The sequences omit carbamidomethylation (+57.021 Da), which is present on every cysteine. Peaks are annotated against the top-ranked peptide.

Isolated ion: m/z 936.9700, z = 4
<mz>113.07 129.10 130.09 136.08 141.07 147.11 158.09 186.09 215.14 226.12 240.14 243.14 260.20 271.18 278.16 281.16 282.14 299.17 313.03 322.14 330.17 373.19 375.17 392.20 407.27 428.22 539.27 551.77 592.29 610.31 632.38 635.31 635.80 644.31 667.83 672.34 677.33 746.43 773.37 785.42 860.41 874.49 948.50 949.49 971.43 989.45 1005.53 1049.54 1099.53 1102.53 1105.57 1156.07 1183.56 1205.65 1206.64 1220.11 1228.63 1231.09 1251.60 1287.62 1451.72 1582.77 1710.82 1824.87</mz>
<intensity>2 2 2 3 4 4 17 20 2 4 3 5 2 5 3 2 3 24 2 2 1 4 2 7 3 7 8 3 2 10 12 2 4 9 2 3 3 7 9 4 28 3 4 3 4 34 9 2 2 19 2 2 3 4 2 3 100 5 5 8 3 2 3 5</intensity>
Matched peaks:
129.10 → y1-H2O
130.09 → y1-NH3
136.08 → imm. Y
147.11 → y1
271.18 → int(AAK)
278.16 → y2
299.17 → int(NAL)
322.14 → int(SYA)
330.17 → int(LES)
375.17 → y3-NH3
392.20 → y3
428.22 → int(NALE)
539.27 → y4
551.77 → y9++
610.31 → y5
635.31 → y11-H2O++
635.80 → y11-NH3++
644.31 → y11++
773.37 → y6
860.41 → y7
989.45 → y8
1102.53 → y9
1287.62 → y11
Ranking:
- [+43.0058]-VLDAEKYKAEDEVQREKIAAKNALESYAFNMK, probable, 90%
Modified residues: carbamylation on the N-terminus
Precursor mass error: -8.5 ppm
Backbone bonds with an ion: 10 of 31

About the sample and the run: Source organism: Homo sapiens. Fragmentation = HCD.